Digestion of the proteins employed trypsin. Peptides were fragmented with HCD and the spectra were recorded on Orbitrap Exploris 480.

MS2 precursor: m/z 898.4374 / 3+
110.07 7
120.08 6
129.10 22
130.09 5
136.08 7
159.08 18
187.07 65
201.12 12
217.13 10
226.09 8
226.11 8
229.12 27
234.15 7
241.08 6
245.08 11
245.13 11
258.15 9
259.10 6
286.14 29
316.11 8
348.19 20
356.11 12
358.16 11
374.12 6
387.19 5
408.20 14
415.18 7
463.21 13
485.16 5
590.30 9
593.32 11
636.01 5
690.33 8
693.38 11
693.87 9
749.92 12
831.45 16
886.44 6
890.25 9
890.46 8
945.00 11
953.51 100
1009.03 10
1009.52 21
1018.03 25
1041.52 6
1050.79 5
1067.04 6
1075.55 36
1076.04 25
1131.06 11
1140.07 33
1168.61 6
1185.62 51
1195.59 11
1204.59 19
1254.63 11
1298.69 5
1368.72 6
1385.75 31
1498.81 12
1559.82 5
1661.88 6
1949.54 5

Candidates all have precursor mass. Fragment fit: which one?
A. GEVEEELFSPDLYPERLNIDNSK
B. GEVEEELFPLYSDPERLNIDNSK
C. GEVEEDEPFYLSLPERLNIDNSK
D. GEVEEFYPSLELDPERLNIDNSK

(C)
b and y ions matched: 12 for A, 12 for B, 21 for C and 12 for D.

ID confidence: very strong
Identified fragments: 953.51 is y16²⁺ | 187.07 is b2 | 1185.62 is y10 | 1075.55 is y18²⁺ | 1140.07 is y19²⁺ | 1385.75 is y12 | 286.14 is b3 | 229.12 is int. EV | 1018.03 is y17²⁺ | 129.10 is y1-H2O | 1009.52 is y17-NH3²⁺ | 348.19 is y3 | 1204.59 is y20²⁺ | 159.08 is a2 | 831.45 is y14²⁺ | 408.20 is int. PFY | 463.21 is y4 | 201.12 is int. LS | 749.92 is y13²⁺ | 1498.81 is y13 | 356.11 is int. EED-H2O | 1131.06 is y19-H2O²⁺ | 245.13 is int. PF | 945.00 is y16-NH3²⁺ | 1195.59 is y20-H2O²⁺ | 358.16 is int. EVE | 245.08 is int. ED | 593.32 is y10²⁺ | 693.38 is y12²⁺ | 1009.03 is y17-H2O²⁺ | 217.13 is int. PF-CO | 258.15 is a3 | 690.33 is y6 | 415.18 is b4 | 136.08 is Y immonium | 234.15 is y2 | 1168.61 is y10-NH3 | 241.08 is int. EE-H2O | 1661.88 is y14 | 1067.04 is y18-NH3²⁺ | 259.10 is int. EE | 1368.72 is y12-NH3 | 374.12 is int. EED | 120.08 is F immonium | 1298.69 is y11 | 387.19 is a4 | 130.09 is y1-NH3